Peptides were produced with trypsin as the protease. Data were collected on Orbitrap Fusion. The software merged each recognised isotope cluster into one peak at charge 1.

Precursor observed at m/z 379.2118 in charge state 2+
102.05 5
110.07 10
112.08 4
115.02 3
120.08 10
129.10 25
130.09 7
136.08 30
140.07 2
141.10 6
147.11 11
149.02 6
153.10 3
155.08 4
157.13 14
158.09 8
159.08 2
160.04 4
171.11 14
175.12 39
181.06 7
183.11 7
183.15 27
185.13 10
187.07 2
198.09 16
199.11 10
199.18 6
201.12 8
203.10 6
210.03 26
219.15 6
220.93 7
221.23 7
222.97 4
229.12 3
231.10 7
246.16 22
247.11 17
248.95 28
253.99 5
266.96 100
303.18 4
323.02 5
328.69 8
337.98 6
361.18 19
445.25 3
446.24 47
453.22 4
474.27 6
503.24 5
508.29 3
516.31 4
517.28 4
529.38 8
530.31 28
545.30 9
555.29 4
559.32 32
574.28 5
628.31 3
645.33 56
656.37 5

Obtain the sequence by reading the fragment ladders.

Taking the precursor at m/z 379.2118 with its charge of 2+, we get a neutral mass of 756.409 Da.

y ions in order from the C-terminus, measured from water plus a proton (19.018):
y1 175.12: +156.10 = R
y2 246.16: +71.04 = A
y4 446.24: +200.08 = possibly A + E (order not shown)
y5 559.32: +113.08 = L/I
y6 656.37: +97.05 = P
Step from the final y ion to the whole peptide (MH+): 101.05 = T

What the steps support is TPL[200.08]AR; they leave the rest open. Each L may be isoleucine.

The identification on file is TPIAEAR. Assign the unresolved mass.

200.08 = AE (calculated 200.080)
Calculated mass 756.413 Da; observed 756.409 Da.

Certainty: fairly high
Assignments: 175.12 -> y1 +R; 246.16 -> y2 +A; 446.24 -> y4 +AE; 559.32 -> y5 +I; 656.37 -> y6 +P; 328.69 -> y6²⁺; 199.11 -> b2 +TP; 158.09 -> y1-NH3; 171.11 -> a2; 102.05 -> E immonium